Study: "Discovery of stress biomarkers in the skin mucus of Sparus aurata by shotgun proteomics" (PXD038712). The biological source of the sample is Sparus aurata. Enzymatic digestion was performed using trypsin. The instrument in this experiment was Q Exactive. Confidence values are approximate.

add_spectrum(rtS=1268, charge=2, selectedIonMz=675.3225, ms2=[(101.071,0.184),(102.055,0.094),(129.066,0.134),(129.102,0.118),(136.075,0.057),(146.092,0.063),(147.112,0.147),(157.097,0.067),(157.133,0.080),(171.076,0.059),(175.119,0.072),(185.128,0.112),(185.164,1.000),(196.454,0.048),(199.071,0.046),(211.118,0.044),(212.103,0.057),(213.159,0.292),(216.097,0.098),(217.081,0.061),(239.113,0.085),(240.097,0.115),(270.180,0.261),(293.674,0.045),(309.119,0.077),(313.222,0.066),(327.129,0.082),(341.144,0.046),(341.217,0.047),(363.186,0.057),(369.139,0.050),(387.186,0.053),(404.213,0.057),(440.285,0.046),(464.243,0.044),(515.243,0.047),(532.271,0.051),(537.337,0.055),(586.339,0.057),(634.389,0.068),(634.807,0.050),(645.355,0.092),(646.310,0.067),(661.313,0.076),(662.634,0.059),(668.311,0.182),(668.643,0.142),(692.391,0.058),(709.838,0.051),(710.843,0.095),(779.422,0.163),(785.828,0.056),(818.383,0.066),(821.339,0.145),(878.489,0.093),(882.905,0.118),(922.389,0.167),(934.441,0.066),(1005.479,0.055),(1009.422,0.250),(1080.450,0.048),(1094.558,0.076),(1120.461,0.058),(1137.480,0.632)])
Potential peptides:
1) LVGASTC(cam)EQQEK: high
Mods: carbamidomethylation on C7
Chemical formula: C54H92N16O22S
Share of listed intensity explained: 58%
Backbone bonds with an ion: 9 of 11
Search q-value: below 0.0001
From protein: C3/C5 convertase (LOC115594248, A0A671VIF6)
Observed mass: 1348.630 Da
Fragment matches: 101.07: imm. Q; 102.06: imm. E; 129.07: int. GA; 129.10: y1-H2O; 147.11: y1; 157.10: int. VG; 185.16: a2; 213.16: b2; 216.10: int. GAS; 270.18: b3; 313.22: a4; 341.22: b4; 387.19: y3-NH3; 404.21: y3; 515.24: y4-NH3; 532.27: y4; 661.31: y5; 821.34: y6; 922.39: y7; 1009.42: y8; 1080.45: y9; 1120.46: y10-NH3; 1137.48: y10